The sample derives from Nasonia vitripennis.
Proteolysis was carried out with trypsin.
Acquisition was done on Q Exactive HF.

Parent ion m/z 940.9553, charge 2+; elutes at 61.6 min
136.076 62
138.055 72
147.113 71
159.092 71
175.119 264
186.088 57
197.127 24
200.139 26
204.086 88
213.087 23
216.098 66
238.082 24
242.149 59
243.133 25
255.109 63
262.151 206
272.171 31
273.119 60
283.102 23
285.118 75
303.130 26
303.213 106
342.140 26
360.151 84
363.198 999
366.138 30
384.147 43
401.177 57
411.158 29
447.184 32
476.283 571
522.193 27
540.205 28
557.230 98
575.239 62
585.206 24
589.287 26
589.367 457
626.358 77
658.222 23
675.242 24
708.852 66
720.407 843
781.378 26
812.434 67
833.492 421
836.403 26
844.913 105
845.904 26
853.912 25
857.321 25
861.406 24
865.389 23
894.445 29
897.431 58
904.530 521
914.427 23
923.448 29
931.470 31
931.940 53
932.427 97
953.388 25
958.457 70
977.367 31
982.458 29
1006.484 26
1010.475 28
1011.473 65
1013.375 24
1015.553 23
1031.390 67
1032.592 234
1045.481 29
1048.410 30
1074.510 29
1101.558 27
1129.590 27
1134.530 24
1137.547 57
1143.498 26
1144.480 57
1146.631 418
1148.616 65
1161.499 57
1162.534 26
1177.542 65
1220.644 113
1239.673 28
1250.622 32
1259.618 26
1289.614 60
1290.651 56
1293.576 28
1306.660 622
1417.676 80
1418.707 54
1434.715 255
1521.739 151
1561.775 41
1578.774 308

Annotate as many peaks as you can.
175.119 -> y1 +R | 262.151 -> y2 +S | 363.198 -> y3 +T | 476.283 -> y4 +I | 589.367 -> y5 +L | 720.407 -> y6 +M | 833.492 -> y7 +I | 904.530 -> y8 +A | 1032.592 -> y9 +Q | 1146.631 -> y10 +N | 1306.660 -> y11 +C[Carbamidomethyl] | 1434.715 -> y12 +Q | 1521.739 -> y13 +S | 1578.774 -> y14 +G | 853.912 -> y15^2 +Q | 897.431 -> y16^2 +S | 303.130 -> b3 +SSQ | 360.151 -> b4 +G | 447.184 -> b5 +S | 575.239 -> b6 +Q | 977.367 -> b9 +C[Carbamidomethyl]NQ | 1048.410 -> b10 +A | 1161.499 -> b11 +I | 1015.553 -> y9-NH3 | 708.852 -> y12-H2O^2 | 781.378 -> y14-NH3^2 | 844.913 -> y15-H2O^2 | 285.118 -> b3-H2O | 342.140 -> b4-H2O | 557.230 -> b6-H2O | 1031.390 -> b10-NH3 | 1144.480 -> b11-NH3 | 931.940 -> p-H2O^2 | 186.088 -> QG internal | 216.098 -> SQ internal | 255.109 -> SQG-H2O internal | 273.119 -> SQG internal | 401.177 -> QGSQ internal

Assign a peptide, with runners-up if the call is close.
{"SSQGSQC[Carbamidomethyl]NQAIMLITSR": "almost certain"}

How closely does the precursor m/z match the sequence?
Against the calculated m/z of 940.9513, the error is +4.3 ppm.

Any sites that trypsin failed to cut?
Zero.

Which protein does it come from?
VWFA domain-containing protein (A0A7M7M2S5), residues 352 to 368 (not unique: other genes encoding it, 1).